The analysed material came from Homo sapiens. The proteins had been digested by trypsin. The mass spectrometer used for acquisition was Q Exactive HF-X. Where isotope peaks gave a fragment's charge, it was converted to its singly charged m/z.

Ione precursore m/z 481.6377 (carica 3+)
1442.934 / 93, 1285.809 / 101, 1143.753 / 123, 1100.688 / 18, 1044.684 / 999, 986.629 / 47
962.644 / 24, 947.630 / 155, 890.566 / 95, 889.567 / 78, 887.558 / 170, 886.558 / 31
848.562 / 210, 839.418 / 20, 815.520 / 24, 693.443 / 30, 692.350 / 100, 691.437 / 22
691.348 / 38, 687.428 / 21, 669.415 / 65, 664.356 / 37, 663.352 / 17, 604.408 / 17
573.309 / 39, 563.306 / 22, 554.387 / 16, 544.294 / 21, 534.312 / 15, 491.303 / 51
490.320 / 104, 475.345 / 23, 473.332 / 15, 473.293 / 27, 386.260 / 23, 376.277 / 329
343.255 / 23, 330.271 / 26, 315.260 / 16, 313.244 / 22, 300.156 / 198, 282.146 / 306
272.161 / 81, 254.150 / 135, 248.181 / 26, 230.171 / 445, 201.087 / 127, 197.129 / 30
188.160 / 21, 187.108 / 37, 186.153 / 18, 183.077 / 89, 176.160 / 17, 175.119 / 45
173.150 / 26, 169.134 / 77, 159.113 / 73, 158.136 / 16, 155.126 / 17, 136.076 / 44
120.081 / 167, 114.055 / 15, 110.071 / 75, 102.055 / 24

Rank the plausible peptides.
[Acetyl]-ASVVPVK[TMT6plex]DK[TMT6plex]
Probability correct: 99%

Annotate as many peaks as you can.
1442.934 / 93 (none), 1285.809 / 101 (none), 1143.753 / 123 (y6), 1100.688 / 18 (none), 1044.684 / 999 (y5), 986.629 / 47 (none)
962.644 / 24 (none), 947.630 / 155 (y4), 890.566 / 95 (none), 889.567 / 78 (none), 887.558 / 170 (none), 886.558 / 31 (none)
848.562 / 210 (y3), 839.418 / 20 (none), 815.520 / 24 (none), 693.443 / 30 (none), 692.350 / 100 (none), 691.437 / 22 (none)
691.348 / 38 (none), 687.428 / 21 (none), 669.415 / 65 (int PVK[TMT6plex]D), 664.356 / 37 (none), 663.352 / 17 (none), 604.408 / 17 (none)
573.309 / 39 (none), 563.306 / 22 (none), 554.387 / 16 (int PVK[TMT6plex]), 544.294 / 21 (none), 534.312 / 15 (none), 491.303 / 51 (y2)
490.320 / 104 (none), 475.345 / 23 (none), 473.332 / 15 (none), 473.293 / 27 (y2-H2O), 386.260 / 23 (none), 376.277 / 329 (y1)
343.255 / 23 (none), 330.271 / 26 (none), 315.260 / 16 (none), 313.244 / 22 (none), 300.156 / 198 (b3), 282.146 / 306 (b3-H2O)
272.161 / 81 (a3), 254.150 / 135 (none), 248.181 / 26 (none), 230.171 / 445 (intact tag), 201.087 / 127 (b2), 197.129 / 30 (int VP)
188.160 / 21 (none), 187.108 / 37 (int SV), 186.153 / 18 (none), 183.077 / 89 (b2-H2O), 176.160 / 17 (none), 175.119 / 45 (none)
173.150 / 26 (none), 169.134 / 77 (int VP-CO), 159.113 / 73 (int SV-CO), 158.136 / 16 (none), 155.126 / 17 (none), 136.076 / 44 (none)
120.081 / 167 (none), 114.055 / 15 (b1), 110.071 / 75 (none), 102.055 / 24 (none)

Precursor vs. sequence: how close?
Expected m/z 481.6376; deviation +0.2 ppm.

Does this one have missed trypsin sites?
1, C-terminal to K7.